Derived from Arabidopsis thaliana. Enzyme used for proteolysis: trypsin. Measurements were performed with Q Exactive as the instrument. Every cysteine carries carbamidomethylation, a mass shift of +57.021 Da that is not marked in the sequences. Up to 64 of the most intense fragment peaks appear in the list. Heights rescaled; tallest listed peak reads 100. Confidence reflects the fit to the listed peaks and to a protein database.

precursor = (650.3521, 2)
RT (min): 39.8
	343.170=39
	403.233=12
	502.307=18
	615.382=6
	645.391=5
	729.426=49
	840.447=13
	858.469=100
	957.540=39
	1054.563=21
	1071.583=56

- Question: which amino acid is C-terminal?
  R (arginine).

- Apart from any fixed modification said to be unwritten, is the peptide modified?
  No modification to report.

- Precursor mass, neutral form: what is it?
  1298.690 Da, obtained as 2 × (m/z − 1.00728).

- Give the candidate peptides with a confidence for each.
  DINVENLVDLR
Confidence in the match: very strong
Close rivals: none

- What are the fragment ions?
  403.233 (y3); 502.307 (y4); 615.382 (y5); 729.426 (y6); 858.469 (y7); 957.540 (y8); 1054.563 (y9-NH3); 1071.583 (y9)